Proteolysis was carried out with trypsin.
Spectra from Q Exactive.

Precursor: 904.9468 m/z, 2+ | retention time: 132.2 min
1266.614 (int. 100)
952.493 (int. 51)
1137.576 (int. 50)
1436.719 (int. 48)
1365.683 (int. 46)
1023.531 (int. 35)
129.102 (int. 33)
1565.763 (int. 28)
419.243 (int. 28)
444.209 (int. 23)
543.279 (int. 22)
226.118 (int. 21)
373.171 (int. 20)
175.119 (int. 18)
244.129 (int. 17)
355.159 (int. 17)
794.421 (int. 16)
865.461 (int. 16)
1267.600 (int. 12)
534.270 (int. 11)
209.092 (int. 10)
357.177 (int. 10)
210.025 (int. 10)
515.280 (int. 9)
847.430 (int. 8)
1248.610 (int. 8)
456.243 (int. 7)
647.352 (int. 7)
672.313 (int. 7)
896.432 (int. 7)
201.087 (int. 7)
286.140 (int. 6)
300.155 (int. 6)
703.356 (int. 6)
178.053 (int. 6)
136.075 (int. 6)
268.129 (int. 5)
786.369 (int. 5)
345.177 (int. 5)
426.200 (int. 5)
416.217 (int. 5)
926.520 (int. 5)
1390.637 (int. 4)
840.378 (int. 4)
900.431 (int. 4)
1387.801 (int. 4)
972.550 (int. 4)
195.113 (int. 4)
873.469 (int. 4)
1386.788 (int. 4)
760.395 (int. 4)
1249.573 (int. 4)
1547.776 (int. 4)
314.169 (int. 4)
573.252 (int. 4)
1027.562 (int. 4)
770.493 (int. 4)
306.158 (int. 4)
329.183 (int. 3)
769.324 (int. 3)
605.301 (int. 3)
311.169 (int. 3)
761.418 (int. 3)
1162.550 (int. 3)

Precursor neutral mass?
A neutral mass of 1807.879 Da follows from (m/z − 1.00728) × 2.

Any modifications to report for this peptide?
No, there is none to report.

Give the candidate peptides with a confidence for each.
  DKEAVENASAFLDLMR, firm, 99%

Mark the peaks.
y1 175.119, EA internal 201.087, b2-18 226.118, b2 244.129, EAV internal 300.155, y2 306.158, KEA-18 internal 311.169, KEA internal 329.183, a3 345.177, b3-18 355.159, b3 373.171, a4 416.217, y3 419.243, b4-18 426.200, b4 444.209, a5 515.280, y4 534.270, b5 543.279, y5 647.352, b6 672.313, b7 786.369, y6 794.421, b8-17 840.378, y15^2 847.430, y7 865.461, parent-17^2 896.432, y8 952.493, y9 1023.531, y10 1137.576, y11-18 1248.610, y11 1266.614, y12 1365.683, b13 1390.637, y13 1436.719, y14 1565.763